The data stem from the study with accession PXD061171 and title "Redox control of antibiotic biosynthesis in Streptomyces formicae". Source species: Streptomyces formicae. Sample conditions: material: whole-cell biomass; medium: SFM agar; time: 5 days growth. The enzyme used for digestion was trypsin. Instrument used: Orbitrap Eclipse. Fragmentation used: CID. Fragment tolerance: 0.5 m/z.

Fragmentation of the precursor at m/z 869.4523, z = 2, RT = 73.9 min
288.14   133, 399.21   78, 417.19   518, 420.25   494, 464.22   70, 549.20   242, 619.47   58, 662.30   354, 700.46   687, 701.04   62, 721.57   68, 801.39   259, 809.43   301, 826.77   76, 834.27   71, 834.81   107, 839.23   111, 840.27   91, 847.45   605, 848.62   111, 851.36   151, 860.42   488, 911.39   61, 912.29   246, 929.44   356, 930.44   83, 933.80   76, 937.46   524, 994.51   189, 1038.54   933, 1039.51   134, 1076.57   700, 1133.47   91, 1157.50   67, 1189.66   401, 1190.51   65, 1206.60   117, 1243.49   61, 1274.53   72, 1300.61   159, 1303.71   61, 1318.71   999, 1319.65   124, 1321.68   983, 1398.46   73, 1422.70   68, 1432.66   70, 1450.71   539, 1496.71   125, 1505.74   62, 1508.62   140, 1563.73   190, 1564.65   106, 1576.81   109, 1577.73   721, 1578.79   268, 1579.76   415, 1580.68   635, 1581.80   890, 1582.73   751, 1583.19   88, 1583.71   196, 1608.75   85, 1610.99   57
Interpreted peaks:
- y2, 288.14
- y3, 417.19
- y6, 700.46
- y7, 801.39
- y8, 929.44
- y9, 1076.57
- y10, 1189.66
- y11, 1318.71
- b1, 420.25
- b2, 549.20
- b3, 662.30
- b4, 809.43
- b5, 937.46
- b6, 1038.54
- b8, 1206.60
- b9, 1321.68
- b10, 1450.71
- b11, 1563.73
- y3-H2O, 399.21
- y8-H2O, 911.39
- y11-H2O, 1300.61
- b9-H2O, 1303.71
- b10-H2O, 1432.66
- a10, 1422.70
- precursor-H2O^2, 860.42
- y8 13C, 930.44
- b6 13C, 1039.51
- y10 13C, 1190.51
- y11 13C, 1319.65
- b11 13C, 1564.65
Top hit: (tmtpro)-DELFQTPADELR (almost certain, 99%)
Elemental formula: C70[13C]7H121N17[15N]2O26 | Share of listed intensity explained: 59% | Bond coverage: 10 of 11 | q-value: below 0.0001 | Neutral mass: 1736.890 Da